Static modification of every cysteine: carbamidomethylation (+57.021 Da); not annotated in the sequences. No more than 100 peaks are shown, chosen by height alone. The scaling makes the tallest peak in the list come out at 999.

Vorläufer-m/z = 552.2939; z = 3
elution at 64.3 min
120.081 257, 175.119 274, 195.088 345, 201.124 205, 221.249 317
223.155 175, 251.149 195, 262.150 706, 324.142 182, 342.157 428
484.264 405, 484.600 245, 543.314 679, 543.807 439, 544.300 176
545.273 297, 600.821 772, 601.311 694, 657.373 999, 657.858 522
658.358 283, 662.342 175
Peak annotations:
120.08: immonium F
175.12: y1
195.09: internal-GH
223.16: internal-HL-CO
251.15: internal-HL
262.15: y2
324.14: b3-H2O
342.16: b3
484.26: y13^3+
484.60: y13^3+ M+1
543.31: y10^2+
545.27: y5
600.82: y11^2+
657.37: y12^2+
Hits:
  FGHLDLTGLRPGESR (highly likely, 90%)
Modifications: none; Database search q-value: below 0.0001; Protein match: Pseudouridine synthase (rluB, A0A0H2ZM97); Residues: 208-222; Organism: Streptococcus pneumoniae; Neutral mass: 1653.860 Da

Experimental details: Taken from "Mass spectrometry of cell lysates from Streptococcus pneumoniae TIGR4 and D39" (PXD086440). Organisms in this study: Streptococcus pneumoniae TIGR4 and Streptococcus pneumoniae D39. Filtered lysates separated on Superdex 75 SEC; fractions 4-5 concentrated (10 kDa cutoff), run on 12% SDS-PAGE, Coomassie-stained bands excised and trypsin-digested; LC-MS/MS on Q Exactive HF. Sample conditions: strain: TIGR4; genotype: wild type; material: cell lysate; extract: size-exclusion fractions 4-5, >10 kDa, SDS-PAGE band. enzyme=trypsin. Acquisition instrument: Q Exactive HF.